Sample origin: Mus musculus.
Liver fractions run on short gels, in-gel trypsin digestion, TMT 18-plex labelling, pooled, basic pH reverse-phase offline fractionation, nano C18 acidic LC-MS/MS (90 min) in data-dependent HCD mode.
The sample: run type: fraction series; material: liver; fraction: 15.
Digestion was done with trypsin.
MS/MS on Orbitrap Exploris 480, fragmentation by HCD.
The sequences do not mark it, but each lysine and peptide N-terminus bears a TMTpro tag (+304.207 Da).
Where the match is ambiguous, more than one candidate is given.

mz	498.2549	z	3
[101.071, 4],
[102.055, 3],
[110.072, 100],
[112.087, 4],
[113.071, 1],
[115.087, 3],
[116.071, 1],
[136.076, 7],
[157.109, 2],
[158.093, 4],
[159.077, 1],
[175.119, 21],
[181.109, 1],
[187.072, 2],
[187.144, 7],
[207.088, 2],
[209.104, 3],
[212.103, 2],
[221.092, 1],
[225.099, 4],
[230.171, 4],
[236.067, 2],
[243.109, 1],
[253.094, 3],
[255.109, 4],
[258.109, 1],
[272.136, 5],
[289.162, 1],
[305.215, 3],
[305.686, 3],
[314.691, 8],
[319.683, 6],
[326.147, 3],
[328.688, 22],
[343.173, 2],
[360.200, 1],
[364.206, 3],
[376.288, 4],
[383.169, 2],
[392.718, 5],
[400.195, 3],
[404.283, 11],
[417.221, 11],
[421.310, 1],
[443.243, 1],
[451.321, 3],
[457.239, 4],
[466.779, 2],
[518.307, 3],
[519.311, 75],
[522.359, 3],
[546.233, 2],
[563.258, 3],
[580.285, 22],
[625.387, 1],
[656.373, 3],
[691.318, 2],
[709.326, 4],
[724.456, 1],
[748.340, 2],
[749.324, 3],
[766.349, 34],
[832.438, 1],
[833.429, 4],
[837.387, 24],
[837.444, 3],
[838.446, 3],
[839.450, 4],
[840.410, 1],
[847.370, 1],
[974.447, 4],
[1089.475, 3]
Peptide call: VDHAGEYGANR
Assignment confidence: very strong
Next best: none
Mods: only the fixed ones
Monoisotopic mass: 1491.7391 Da
Precursor mass error: +2.5 ppm
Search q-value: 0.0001
Source protein: NADPH-dependent 3-demethoxyubiquinone 3-hydroxylase, mitochondrial (Coq7, P97478)
Position in protein: 55-65
Taxon: Mus musculus
Measured neutral mass: 1491.743 Da
Matched peaks: [(110.072, "imm(H)"), (519.311, "b2"), (766.349, "y7"), (837.387, "y8"), (328.688, "b3^2"), (580.285, "y5"), (175.119, "y1"), (417.221, "y4"), (404.283, "b1"), (136.076, "imm(Y)"), (319.683, "b3-H2O^2"), (392.718, "b5^2"), (272.136, "y2-NH3"), (709.326, "y6"), (158.093, "y1-NH3"), (376.288, "a1"), (112.087, "imm(R-NH3)"), (225.099, "int. DH-CO"), (974.447, "y9"), (457.239, "b6^2"), (364.206, "b4^2"), (563.258, "y5-NH3"), (305.215, "whole tag"), (253.094, "int. DH"), (656.373, "b3"), (209.104, "int. HA"), (400.195, "y4-NH3"), (749.324, "y7-NH3"), (1089.475, "y10"), (102.055, "imm(E)"), (157.109, "y1-H2O"), (748.340, "y7-H2O"), (343.173, "y3-NH3"), (187.072, "int. GE"), (691.318, "y6-H2O"), (258.109, "int. AGE"), (243.109, "int. GAN"), (289.162, "y2"), (221.092, "int. YG"), (159.077, "int. GE-CO"), (360.200, "y3"), (181.109, "int. HA-CO")]